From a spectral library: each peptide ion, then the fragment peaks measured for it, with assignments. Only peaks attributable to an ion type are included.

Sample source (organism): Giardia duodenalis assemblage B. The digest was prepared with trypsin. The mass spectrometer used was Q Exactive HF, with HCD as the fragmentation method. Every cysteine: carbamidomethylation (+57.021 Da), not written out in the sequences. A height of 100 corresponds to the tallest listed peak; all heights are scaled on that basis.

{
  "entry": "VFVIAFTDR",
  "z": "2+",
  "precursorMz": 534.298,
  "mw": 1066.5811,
  "peaks": [[86.097,36.5,"imm L/I"],[120.081,57.3,"imm F"],[158.093,2.5,"y1-NH3"],[175.119,29.7,"y1"],[185.128,2.4,"int IA"],[185.165,15.1,"int VI-CO"],[213.159,7.1,"int VI"],[219.149,88.5,"a2"],[247.144,100.0,"b2"],[284.195,2.7,"int VIA"],[346.213,21.8,"b3"],[374.166,5.6,"y3-NH3"],[391.194,3.2,"y3"],[538.261,22.2,"y4"],[609.299,58.5,"y5"],[722.384,60.4,"y6"],[821.449,53.4,"y7"]]
}
Confidence in the match: 99%

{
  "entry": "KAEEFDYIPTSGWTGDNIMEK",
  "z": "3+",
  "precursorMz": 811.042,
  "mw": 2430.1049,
  "peaks": [[171.113,19.5,"int PT-CO"],[181.097,10.7,"int PT-H2O"],[199.108,16.0,"int PT"],[200.140,5.3,"b2"],[228.134,3.9,"int NI"],[244.108,5.5,"int GW"],[258.145,10.0,"y2-H2O"],[268.129,16.8,"int PTS-H2O"],[276.156,11.8,"y2"],[286.139,4.3,"int PTS"],[311.173,7.3,"b3-H2O"],[343.162,6.6,"int DNI"],[388.147,4.1,"int TGDN"],[407.196,26.3,"y3"],[458.223,5.7,"b4"],[520.282,4.8,"y4"],[529.241,7.7,"int PTSGW"],[605.295,8.2,"b5"],[634.326,13.8,"y5"],[702.310,6.0,"b6-H2O"],[709.326,4.6,"y13-H2O²⁺"],[709.826,5.0,"y13-NH3²⁺"],[718.329,24.0,"y13²⁺"],[720.320,22.0,"b6"],[749.351,8.7,"y6"],[806.372,46.5,"y7"],[855.393,6.1,"a7"],[865.374,7.0,"b7-H2O"],[883.383,54.5,"b7"],[907.420,63.5,"y8"],[968.471,14.1,"a8"],[978.463,9.7,"b8-H2O"],[979.444,3.8,"b8-NH3"],[996.467,100.0,"b8"],[1093.503,15.3,"b9"],[1150.508,19.2,"y10"],[1219.538,5.4,"y11-H2O"],[1237.556,22.4,"y11"],[1338.614,20.7,"b12"],[1418.641,5.2,"y13-NH3"],[1435.643,19.4,"y13"]]
}
Confidence in the match: 99%

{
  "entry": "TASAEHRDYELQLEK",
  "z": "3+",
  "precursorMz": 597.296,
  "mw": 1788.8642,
  "peaks": [[129.102,45.8,"y1-H2O"],[130.086,21.9,"y1-NH3"],[136.076,23.7,"imm Y"],[145.097,100.0,"a2"],[147.113,41.8,"y1"],[159.077,7.1,"int AS"],[173.092,41.9,"b2"],[258.145,13.3,"y2-H2O"],[276.155,15.1,"y2"],[389.240,12.4,"y3"],[539.934,9.8,"y13³⁺"],[591.287,8.3,"precursor-H2O³⁺"],[665.843,15.1,"y10²⁺"],[701.321,9.3,"b12²⁺"],[730.368,18.4,"y11²⁺"],[736.334,7.5,"b7-NH3"],[765.883,14.9,"y12²⁺"],[809.398,86.3,"y13²⁺"],[836.406,9.3,"y14-NH3²⁺"],[844.916,19.2,"y14²⁺"],[845.416,27.5,"y14²⁺ 13C"]]
}
Confidence in the match: 99%

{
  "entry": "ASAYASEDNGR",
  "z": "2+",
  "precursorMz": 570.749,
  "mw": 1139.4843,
  "peaks": [[112.087,4.8,"imm R-NH3"],[131.081,14.6,"a2"],[136.076,67.4,"imm Y"],[141.066,12.6,"b2-H2O"],[157.109,7.0,"y1-H2O"],[158.092,4.0,"y1-NH3"],[159.077,19.1,"b2"],[175.119,14.9,"y1"],[207.113,41.4,"int AY-CO"],[212.103,70.8,"b3-H2O"],[230.113,18.1,"b3"],[232.141,4.0,"y2"],[235.107,27.2,"int AY"],[306.145,4.5,"int AYA"],[346.183,27.4,"y3"],[365.184,13.3,"a4"],[375.167,7.5,"b4-H2O"],[393.177,9.9,"b4"],[461.210,15.8,"y4"],[590.250,14.9,"y5"],[677.284,89.0,"y6"],[730.307,6.2,"y7-H2O"],[731.298,5.1,"y7-NH3"],[748.322,100.0,"y7"],[911.384,34.3,"y8"],[982.426,12.3,"y9"]]
}
Confidence in the match: 99%